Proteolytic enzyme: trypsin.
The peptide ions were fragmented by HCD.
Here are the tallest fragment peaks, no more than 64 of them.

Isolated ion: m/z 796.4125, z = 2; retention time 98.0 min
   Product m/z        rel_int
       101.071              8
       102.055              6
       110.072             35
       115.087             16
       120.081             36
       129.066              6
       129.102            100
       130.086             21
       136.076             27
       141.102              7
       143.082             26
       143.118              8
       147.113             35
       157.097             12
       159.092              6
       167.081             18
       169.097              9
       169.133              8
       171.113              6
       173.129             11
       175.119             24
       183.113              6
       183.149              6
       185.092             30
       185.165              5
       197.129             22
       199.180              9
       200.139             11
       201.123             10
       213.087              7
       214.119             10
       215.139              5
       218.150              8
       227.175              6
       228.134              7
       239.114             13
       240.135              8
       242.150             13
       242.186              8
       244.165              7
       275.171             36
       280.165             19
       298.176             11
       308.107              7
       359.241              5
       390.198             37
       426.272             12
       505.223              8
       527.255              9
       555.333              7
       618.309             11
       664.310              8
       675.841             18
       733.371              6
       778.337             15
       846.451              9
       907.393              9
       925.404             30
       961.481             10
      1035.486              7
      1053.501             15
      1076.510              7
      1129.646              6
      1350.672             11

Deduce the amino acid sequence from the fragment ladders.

A precursor at m/z 796.4125 with charge 2+ means a neutral mass of 1590.810 Da.

The y series is read from the C-terminus and starts from water plus a proton (19.018):
y1 147.113: +128.095 = K
y2 218.150: +71.037 = A
y3 275.171: +57.021 = G
y4 390.198: +115.027 = perhaps D
y5 505.223: +115.025 = D
y6 618.309: +113.086 = L/I
y7 778.337: +160.028 = C(+57.02)
y8 925.404: +147.067 = F
y9 1053.501: +128.097 = K
y? 1350.672: +297.171 = residues not identified by this step
Subtracting the last y ion from MH+: 241.15 = tentatively L/I + Q, order unknown

Stepping through the b ions from the N-terminus, beginning from a proton (1.007):
b2 143.082: +142.075 = perhaps A + A
b3 242.150: +99.068 = V

Result: <gap 142.075>V<gap 297.171>KFC[+57.0215]LD<gap 115.027>GAK, incomplete where a mass is shown. Read L as L or I.

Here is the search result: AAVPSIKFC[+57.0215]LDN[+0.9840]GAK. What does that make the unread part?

AA weighs 142.074, for the gap of 142.075.
PSI weighs 297.169, for the gap of 297.171.
N[+0.9840] weighs 115.027, for the gap of 115.027.
The whole peptide comes to 1590.808 Da, against 1590.810 measured.

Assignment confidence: very strong
Peak identities: 147.11 y1, 218.15 y2, 275.17 y3, 390.20 y4, 505.22 y5, 618.31 y6, 778.34 y7, 925.40 y8, 1053.50 y9, 527.26 y9++, 1350.67 y12, 675.84 y12++, 143.08 b2, 242.15 b3, 129.10 y1-H2O, 130.09 y1-NH3, 200.14 y2-H2O, 201.12 y2-NH3, 907.39 y8-H2O, 1035.49 y9-H2O, 115.09 a2, 280.17 internal PSI-H2O, 298.18 internal PSI, 426.27 internal PSIK, 733.37 internal PSIKFC[+57.0215], 120.08 imm. F